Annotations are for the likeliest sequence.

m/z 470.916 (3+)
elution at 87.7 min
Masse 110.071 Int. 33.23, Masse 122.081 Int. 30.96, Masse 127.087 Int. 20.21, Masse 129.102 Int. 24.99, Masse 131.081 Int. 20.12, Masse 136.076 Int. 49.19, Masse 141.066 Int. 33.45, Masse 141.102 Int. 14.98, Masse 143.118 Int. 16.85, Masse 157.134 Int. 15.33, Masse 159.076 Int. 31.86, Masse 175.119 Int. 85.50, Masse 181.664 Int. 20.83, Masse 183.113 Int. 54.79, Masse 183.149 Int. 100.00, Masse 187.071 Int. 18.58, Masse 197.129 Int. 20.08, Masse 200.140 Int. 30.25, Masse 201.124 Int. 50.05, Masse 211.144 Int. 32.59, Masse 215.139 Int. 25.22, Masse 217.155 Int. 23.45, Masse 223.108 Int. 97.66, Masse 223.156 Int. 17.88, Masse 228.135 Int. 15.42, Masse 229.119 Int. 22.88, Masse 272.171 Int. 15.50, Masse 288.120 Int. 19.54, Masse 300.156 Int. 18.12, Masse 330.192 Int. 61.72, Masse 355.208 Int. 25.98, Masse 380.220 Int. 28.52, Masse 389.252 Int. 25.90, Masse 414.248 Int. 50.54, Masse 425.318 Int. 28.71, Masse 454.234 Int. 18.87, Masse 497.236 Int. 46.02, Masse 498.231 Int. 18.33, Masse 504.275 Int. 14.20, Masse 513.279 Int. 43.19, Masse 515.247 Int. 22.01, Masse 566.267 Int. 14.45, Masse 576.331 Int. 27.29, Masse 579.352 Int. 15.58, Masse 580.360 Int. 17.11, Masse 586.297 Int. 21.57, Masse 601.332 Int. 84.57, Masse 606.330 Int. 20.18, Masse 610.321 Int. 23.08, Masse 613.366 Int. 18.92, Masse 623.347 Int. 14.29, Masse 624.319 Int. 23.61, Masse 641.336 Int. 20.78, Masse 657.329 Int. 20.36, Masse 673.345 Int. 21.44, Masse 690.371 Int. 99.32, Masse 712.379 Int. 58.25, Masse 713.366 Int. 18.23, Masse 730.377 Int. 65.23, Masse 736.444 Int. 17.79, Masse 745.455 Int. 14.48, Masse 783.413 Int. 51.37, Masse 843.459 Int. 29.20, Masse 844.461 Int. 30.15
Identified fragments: 355.208 y3 +HAK, 513.279 y5 +SA, 641.336 y6 +Q, 712.379 y7 +A, 783.413 y8 +A, 228.135 b2 +QV, 515.247 b5 +SAE, 129.102 y1-H2O, 201.124 y2-NH3, 497.236 b5-H2O, 610.321 b6-H2O, 200.140 a2, 288.120 int SAE, 110.071 imm(H)
Top hit: QVSAEIAAQSAHAK
Reliability: 0.99
PTMs: none; Chemical formula: C59H99N19O21; Calculated mass: 1409.7263 Da; Explained intensity: 22%; Bond coverage: 7 of 13; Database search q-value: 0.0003; Source protein: Probable phosphomannomutase PmmA (PMM) (Phosphomannose mutase) (pmmA, O86374); Species: Mycobacterium tuberculosis; Neutral mass: 1409.726 Da; Order not fixed by the main ion series: Q1-V2, S3-E5, S10-A11, H12-K14

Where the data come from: The material is from Mycobacterium tuberculosis H37Rv. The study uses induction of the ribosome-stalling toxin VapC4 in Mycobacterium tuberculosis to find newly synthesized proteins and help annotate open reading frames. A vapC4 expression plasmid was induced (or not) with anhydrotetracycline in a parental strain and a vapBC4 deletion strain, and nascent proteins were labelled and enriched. Cultures induced with anhydrotetracycline 36 h, labelled with azidohomoalanine 12 h; newly synthesized proteins captured on alkyne click-chemistry resin, on-column trypsin digestion; label-free LC-MS/MS on Orbitrap Eclipse. The proteins were cleaved with trypsin. Run on Orbitrap Eclipse.